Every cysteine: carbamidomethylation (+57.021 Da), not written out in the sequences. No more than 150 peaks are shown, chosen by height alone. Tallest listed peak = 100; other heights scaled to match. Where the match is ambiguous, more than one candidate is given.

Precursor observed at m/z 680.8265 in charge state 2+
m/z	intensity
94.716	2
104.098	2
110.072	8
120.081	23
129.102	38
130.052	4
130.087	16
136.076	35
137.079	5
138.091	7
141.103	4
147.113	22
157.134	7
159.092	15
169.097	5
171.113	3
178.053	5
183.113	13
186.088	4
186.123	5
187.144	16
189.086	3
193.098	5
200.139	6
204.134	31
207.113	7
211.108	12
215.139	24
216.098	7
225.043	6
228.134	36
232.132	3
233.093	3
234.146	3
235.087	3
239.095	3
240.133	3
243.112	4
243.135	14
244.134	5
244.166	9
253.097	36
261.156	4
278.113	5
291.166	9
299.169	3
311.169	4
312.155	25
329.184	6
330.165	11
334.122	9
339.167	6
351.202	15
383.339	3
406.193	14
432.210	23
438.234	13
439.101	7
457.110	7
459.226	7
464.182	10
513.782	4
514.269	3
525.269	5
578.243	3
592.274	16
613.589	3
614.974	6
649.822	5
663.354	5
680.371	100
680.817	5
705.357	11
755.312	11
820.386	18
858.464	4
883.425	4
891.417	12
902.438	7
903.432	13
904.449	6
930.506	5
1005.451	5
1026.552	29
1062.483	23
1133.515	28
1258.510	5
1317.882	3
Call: LNAGNADLWDSGK (confidence 0.99)
Modifications: none
Formula: C58H89N17O21
Monoisotopic mass: 1359.6419 Da
Mass error: -2.5 ppm
Intensity explained: 33%
Bond coverage: 11 of 12
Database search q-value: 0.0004
Species: Flavobacterium johnsoniae
Observed mass: 1359.638 Da
Marked peaks:
129.102  y1-H2O
228.134  b2
204.134  y2
1133.515  y11
1062.483  y10
147.113  y1
820.386  y7
130.087  y1-NH3
592.274  y5
159.092  Imm-W
406.193  y4
891.417  y8
211.108  b2-NH3
705.357  y6
291.166  y3
200.139  a2
339.167  b4-NH3
1005.451  y9
186.123  y2-H2O
299.169  b3

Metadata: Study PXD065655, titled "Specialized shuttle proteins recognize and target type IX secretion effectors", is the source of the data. Sample: Flavobacterium johnsoniae. Recorded for this sample: strain: CJ1827 (streptomycin-resistant derivative of ATCC 17061); material: cell lysate; medium: Casitone Yeast Extract (CYE); extract: anti-GFP co-immunoprecipitation after DSSO cross-linking. The protease here was trypsin. Instrument = Q Exactive Plus. Note that fragments of known charge are reported as if singly charged.